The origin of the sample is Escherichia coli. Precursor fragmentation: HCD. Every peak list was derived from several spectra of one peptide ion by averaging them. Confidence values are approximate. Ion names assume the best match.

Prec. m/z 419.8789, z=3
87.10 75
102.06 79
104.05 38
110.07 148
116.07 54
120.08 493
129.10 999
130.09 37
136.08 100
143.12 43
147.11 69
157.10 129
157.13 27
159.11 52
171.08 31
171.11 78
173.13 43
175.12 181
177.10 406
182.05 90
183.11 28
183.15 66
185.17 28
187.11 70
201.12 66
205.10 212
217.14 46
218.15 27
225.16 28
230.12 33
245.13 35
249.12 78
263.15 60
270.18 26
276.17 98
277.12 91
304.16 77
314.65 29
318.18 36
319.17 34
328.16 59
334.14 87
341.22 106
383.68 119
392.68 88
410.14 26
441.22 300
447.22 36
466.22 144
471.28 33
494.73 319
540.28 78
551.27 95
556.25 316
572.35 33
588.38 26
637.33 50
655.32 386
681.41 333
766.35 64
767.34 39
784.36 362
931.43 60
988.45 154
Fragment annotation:
175.12 → y1
304.16 → y2
441.22 → y3
556.25 → y4
655.32 → y5
328.16 → y5^2
784.36 → y6
392.68 → y6^2
931.43 → y7
466.22 → y7^2
988.45 → y8
494.73 → y8^2
551.27 → y9^2
157.10 → b2
270.18 → b3
766.35 → y6-18
767.34 → y6-17
383.68 → y6-18^2
129.10 → a2
143.12 → int(LG-28)
171.11 → int(LG)
177.10 → int(GF-28)
205.10 → int(GF)
249.12 → int(FE-28)
277.12 → int(FE)
318.18 → int(LGF)
334.14 → int(GFE)
447.22 → int(LGFE)
102.06 → imm E
110.07 → imm H
120.08 → imm F
Possible peptides: {"GVLGFEVDHER": "almost certain"}
Theoretical neutral mass: 1256.6149 Da
Share of listed intensity explained: 75%
Species: Escherichia coli